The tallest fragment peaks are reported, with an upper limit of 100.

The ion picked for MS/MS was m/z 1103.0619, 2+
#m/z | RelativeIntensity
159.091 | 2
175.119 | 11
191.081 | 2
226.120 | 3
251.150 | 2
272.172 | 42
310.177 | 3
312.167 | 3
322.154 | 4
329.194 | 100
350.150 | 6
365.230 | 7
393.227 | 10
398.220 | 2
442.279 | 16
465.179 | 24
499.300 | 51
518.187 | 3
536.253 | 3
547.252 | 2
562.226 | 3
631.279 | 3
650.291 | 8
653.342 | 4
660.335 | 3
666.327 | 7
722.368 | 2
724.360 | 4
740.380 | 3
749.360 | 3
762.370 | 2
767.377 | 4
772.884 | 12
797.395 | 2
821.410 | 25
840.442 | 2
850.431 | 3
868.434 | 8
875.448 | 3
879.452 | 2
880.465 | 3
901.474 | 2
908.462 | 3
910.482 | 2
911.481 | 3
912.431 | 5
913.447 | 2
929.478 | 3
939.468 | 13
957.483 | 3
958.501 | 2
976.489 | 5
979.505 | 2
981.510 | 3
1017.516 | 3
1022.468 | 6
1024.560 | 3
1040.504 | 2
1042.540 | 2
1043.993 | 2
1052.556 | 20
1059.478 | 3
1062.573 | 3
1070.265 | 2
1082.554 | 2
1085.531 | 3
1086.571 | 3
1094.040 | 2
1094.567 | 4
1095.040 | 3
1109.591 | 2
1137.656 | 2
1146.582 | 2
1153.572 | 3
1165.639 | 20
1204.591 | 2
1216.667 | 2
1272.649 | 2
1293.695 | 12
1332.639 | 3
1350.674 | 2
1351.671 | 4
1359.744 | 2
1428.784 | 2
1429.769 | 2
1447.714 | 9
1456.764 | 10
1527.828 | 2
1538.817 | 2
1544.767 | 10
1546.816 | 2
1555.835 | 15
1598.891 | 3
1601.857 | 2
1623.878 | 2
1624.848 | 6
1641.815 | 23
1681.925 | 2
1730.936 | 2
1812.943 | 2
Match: AIAHPYSQALIQYVC(triox)GLGPR
Match confidence: probable
Mods: trioxidation on C15; Calculated monoisotopic mass: 2204.1048 Da; Share of listed intensity explained: 57%; Backbone bonds with an ion: 15 of 19; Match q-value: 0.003; Organism: Homo sapiens; Order not fixed by the main ion series: A1-H4, P5-Y6
Peak annotations:
* 175.12 = y1
* 272.17 = y2
* 312.17 = y3-NH3
* 329.19 = y3
* 365.23 = a4
* 393.23 = b4
* 442.28 = y4
* 499.30 = y5
* 547.25 = internal PYSQA
* 650.29 = y6
* 653.34 = b6
* 660.34 = internal PYSQAL
* 722.37 = b7-H2O
* 740.38 = b7
* 749.36 = y7
* 840.44 = a8
* 868.43 = b8
* 911.48 = a9
* 912.43 = y8
* 939.47 = b9
* 1024.56 = a10
* 1052.56 = b10
* 1153.57 = y10
* 1165.64 = b11
* 1293.70 = b12
* 1456.76 = b13
* 1527.83 = a14
* 1538.82 = b14-NH3
* 1555.84 = b14

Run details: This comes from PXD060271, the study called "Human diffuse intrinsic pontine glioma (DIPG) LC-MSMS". The sample material stems from Homo sapiens. Sample conditions: material: cells; extract: anti-Flag immunoprecipitation. Digest: trypsin. Note that the data were acquired on Q Exactive HF with HCD fragmentation.